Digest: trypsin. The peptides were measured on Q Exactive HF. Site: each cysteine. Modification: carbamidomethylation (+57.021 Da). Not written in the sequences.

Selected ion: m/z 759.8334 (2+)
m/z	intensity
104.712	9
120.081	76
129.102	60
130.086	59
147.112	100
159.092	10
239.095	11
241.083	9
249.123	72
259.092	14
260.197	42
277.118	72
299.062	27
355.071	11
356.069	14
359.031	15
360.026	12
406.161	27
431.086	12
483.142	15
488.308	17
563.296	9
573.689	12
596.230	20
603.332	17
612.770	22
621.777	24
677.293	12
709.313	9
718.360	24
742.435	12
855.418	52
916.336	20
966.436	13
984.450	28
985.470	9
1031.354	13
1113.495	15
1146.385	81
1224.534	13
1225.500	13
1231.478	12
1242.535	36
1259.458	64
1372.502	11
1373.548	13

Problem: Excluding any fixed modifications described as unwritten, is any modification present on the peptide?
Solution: Negative.

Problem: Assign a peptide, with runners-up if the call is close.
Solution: FEEEEHDDDIIK (99%)

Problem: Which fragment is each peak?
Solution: Imm-F (120.08), y1-H2O (129.10), y1-NH3 (130.09), y1 (147.11), internal EE-H2O (241.08), a2 (249.12), internal EE (259.09), y2 (260.20), b2 (277.12), b3 (406.16), y4 (488.31), b9^2 (573.69), y5 (603.33), y10-H2O^2 (612.77), y10^2 (621.78), y11-H2O^2 (677.29), y6 (718.36), y7 (855.42), b7 (916.34), y8-H2O (966.44), y8 (984.45), b8 (1031.35), y9 (1113.50), b9 (1146.39), y10-H2O (1224.53), a10 (1231.48), y10 (1242.54), b10 (1259.46)

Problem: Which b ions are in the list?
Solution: b2, b3, b7, b8, b9 and b10.

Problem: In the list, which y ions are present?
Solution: y1, y2, y4, y5, y6, y7, y8, y9 and y10.

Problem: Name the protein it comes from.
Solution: Polyribonucleotide nucleotidyltransferase (pnp, A0ABM5LWP3), residues 281 to 292.